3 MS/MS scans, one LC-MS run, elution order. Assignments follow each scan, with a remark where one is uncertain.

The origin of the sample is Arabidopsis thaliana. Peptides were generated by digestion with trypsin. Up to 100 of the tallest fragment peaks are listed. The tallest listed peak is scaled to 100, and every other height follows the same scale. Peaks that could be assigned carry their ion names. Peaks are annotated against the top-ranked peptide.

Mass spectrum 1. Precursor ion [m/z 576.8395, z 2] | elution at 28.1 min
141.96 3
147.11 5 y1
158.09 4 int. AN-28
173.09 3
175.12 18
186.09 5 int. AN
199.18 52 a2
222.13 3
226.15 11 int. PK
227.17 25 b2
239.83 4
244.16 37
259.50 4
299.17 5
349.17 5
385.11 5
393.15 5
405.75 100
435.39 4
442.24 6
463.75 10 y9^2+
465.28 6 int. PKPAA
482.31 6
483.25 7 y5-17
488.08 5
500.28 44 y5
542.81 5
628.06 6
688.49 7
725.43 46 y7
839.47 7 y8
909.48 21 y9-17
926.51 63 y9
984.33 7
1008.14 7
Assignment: IISNPKPAANK (confidence 85%); else another sequence or form (confidence 15%)
Mods: none
Error: -1.6 ppm

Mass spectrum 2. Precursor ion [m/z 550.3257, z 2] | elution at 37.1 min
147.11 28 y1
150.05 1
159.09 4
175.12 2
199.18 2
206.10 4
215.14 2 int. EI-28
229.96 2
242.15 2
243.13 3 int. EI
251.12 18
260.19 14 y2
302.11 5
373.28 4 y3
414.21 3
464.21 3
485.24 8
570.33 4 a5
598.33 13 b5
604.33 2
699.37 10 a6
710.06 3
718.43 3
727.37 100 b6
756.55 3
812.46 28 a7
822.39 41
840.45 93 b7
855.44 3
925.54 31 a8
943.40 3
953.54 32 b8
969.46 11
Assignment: NVVREEILK (confidence 50%); else another sequence or form (confidence 50%)

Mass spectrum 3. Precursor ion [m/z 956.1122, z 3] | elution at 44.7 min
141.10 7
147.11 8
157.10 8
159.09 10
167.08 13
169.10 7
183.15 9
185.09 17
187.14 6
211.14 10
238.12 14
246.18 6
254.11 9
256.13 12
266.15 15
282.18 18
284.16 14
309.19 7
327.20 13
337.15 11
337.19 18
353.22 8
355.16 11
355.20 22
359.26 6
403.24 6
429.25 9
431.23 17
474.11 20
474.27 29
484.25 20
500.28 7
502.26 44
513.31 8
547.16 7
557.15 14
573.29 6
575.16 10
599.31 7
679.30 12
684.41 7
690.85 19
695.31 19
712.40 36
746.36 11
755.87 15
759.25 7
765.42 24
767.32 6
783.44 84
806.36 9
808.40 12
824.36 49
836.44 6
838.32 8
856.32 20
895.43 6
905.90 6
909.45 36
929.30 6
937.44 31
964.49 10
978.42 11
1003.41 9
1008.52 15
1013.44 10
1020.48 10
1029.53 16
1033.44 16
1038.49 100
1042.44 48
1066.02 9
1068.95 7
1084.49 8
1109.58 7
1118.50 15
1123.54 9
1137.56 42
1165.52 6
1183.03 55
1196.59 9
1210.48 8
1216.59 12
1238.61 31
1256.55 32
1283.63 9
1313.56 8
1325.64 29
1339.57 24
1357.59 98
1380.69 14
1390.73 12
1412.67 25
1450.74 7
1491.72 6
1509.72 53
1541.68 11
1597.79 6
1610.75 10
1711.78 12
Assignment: no confident match